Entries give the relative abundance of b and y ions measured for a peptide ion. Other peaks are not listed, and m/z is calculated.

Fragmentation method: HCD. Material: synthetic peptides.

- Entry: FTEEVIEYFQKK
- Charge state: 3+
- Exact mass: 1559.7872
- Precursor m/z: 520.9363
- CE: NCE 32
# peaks
1183.636 19 <y9>, 1054.593 30 <y8>, 955.525 74 <y7>
848.404 2 <b7>, 842.441 100 <y6>, 719.361 2 <b6>
713.398 78 <y5>, 707.367 62 <y11²⁺>, 656.843 46 <y10²⁺>
606.277 15 <b5>, 592.322 26 <y9²⁺>, 550.335 45 <y4>
527.800 27 <y8²⁺>, 507.209 21 <b4>, 478.266 28 <y7²⁺>
421.724 7 <y6²⁺>, 403.266 19 <y3>, 378.166 5 <b3>
357.203 15 <y5²⁺>, 275.671 4 <y4²⁺>, 275.208 27 <y2>
249.123 38 <b2>, 147.113 18 <y1>

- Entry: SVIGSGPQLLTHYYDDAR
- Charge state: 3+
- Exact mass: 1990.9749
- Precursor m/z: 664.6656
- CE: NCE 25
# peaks
1153.527 2 <y9>, 1040.443 4 <y8>, 903.444 85 <y16²⁺>
846.902 100 <y15²⁺>, 818.392 24 <y14²⁺>, 816.407 2 <b15²⁺>
802.337 2 <y6>, 774.876 23 <y13²⁺>, 746.365 15 <y12²⁺>
639.273 2 <y5>, 361.183 2 <y3>, 300.192 7 <b3>
246.156 11 <y2>, 187.108 27 <b2>

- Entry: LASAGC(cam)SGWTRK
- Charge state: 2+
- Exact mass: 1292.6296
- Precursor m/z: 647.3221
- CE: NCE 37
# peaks
1180.553 17 <y11>, 1109.516 70 <y10>, 1022.484 37 <y9>
951.447 100 <y8>, 894.425 34 <y7>, 734.394 57 <y6>
647.362 60 <y5>, 590.780 7 <y11²⁺>, 590.341 7 <y4>
555.261 24 <y10²⁺>, 511.745 15 <y9²⁺>, 476.227 30 <y8²⁺>
447.716 9 <y7²⁺>, 404.262 8 <y3>, 367.701 5 <y6²⁺>
303.214 7 <y2>, 272.160 23 <b3>, 185.128 53 <b2>
147.113 12 <y1>

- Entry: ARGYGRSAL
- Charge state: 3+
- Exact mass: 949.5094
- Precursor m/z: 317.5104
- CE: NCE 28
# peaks
748.385 3 <b7>, 505.252 5 <b5>, 503.294 31 <y5>
448.230 3 <b4>, 446.272 3 <y4>, 440.243 5 <y8²⁺>
410.215 61 <b8²⁺>, 374.696 100 <b7²⁺>, 331.180 84 <b6²⁺>
285.167 8 <b3>, 228.146 8 <b2>, 203.139 2 <y2>
132.102 26 <y1>

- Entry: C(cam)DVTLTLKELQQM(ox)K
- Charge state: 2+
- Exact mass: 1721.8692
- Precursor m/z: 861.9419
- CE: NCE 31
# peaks
1429.736 6 <b12>, 1348.750 26 <y11>, 1301.677 17 <b11>
1247.703 31 <y10>, 1173.618 20 <b10>, 1134.619 77 <y9>
1060.534 26 <b9>, 1033.571 43 <y8>, 920.487 54 <y7>
803.397 9 <b7>, 792.392 34 <y6>, 781.927 6 <y13²⁺>
724.413 26 <y12²⁺>, 690.313 9 <b6>, 674.879 20 <y11²⁺>
663.349 26 <y5>, 589.265 14 <b5>, 550.265 17 <y4>
476.181 51 <b4>, 422.207 17 <y3>, 375.133 86 <b3>
294.148 37 <y2>, 276.065 100 <b2>, 147.113 14 <y1>

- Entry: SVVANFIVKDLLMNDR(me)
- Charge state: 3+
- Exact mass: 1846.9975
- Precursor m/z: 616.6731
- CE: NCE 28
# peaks
1230.688 2 <y10>, 1117.603 14 <y9>, 1073.599 1 <b10>
1018.535 13 <y8>, 890.440 10 <y7>, 831.456 100 <y14²⁺>
781.922 33 <y13²⁺>, 775.413 4 <y6>, 746.403 14 <y12²⁺>
689.382 8 <y11²⁺>, 662.329 9 <y5>, 615.847 5 <y10²⁺>
559.305 4 <y9²⁺>, 549.245 14 <y4>, 509.771 4 <y8²⁺>
418.204 5 <y3>, 357.213 1 <b4>, 286.176 4 <b3>
189.135 3 <y1>, 187.108 22 <b2>

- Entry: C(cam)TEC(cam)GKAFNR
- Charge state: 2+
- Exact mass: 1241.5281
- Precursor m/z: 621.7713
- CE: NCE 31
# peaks
1082.505 11 <y9>, 981.457 100 <y8>, 852.414 99 <y7>
807.312 6 <b7>, 692.384 84 <y6>, 635.362 18 <y5>
551.159 4 <b4>, 541.756 57 <y9²⁺>, 507.267 85 <y4>
491.232 36 <y8²⁺>, 436.230 36 <y3>, 426.711 37 <y7²⁺>
391.128 32 <b3>, 289.162 18 <y2>, 262.086 43 <b2>
175.119 29 <y1>

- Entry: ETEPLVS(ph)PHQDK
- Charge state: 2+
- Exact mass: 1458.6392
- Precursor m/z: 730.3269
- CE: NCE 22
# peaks
1100.514 48 <y9>, 1003.461 4 <y8>, 890.377 12 <y7>
791.308 44 <y6>, 669.345 15 <b6>, 665.806 2 <y11²⁺>
624.310 15 <y5>, 615.282 12 <y10²⁺>, 570.277 5 <b5>
550.760 100 <y9²⁺>, 390.198 4 <y3>, 360.140 12 <b3>
262.140 5 <y2>, 231.098 3 <b2>, 147.113 3 <y1>

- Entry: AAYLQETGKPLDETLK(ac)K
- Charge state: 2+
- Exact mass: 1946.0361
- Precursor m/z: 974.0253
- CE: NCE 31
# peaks
1400.763 31 <y12>, 1271.721 32 <y11>, 1170.673 39 <y10>
1113.651 9 <y9>, 985.556 100 <y8>, 902.988 10 <y15²⁺>
821.457 40 <y14²⁺>, 764.914 11 <y13²⁺>, 660.393 25 <y5>
531.350 10 <y4>, 430.302 7 <y3>, 419.229 24 <b4>
317.218 54 <y2>, 306.145 71 <b3>, 147.113 12 <y1>

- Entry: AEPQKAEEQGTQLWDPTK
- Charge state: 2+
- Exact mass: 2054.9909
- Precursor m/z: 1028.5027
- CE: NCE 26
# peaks
1711.792 13 <b15>, 1630.807 5 <y14>, 1596.765 3 <b14>
1502.712 15 <y13>, 1431.675 8 <y12>, 1302.632 8 <y11>
1173.590 5 <y10>, 1045.531 8 <y9>, 1011.474 3 <b9>
928.463 100 <y16²⁺>, 883.416 3 <b8>, 815.907 8 <y14²⁺>
759.404 3 <y6>, 754.373 3 <b7>, 646.320 5 <y5>
625.330 5 <b6>, 554.293 3 <b5>, 460.240 10 <y4>
345.213 33 <y3>

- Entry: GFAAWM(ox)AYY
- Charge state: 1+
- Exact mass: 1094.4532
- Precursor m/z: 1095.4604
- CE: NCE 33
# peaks
914.387 4 <b8>, 751.323 15 <b7>, 749.296 3 <y5>
680.286 19 <b6>, 563.217 6 <y4>, 533.251 28 <b5>
416.182 4 <y3>, 347.171 50 <b4>, 345.145 22 <y2>
276.134 100 <b3>, 205.097 29 <b2>, 182.081 3 <y1>

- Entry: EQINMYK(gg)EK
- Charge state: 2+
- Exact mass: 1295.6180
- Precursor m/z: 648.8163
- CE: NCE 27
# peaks
1039.524 63 <y7>, 926.440 100 <y6>, 812.397 40 <y5>
681.357 47 <y4>, 616.276 4 <b5>, 520.266 6 <y7²⁺>
518.293 26 <y3>, 485.235 3 <b4>, 406.702 3 <y5²⁺>
371.193 6 <b3>, 276.155 9 <y2>, 258.108 43 <b2>
147.113 11 <y1>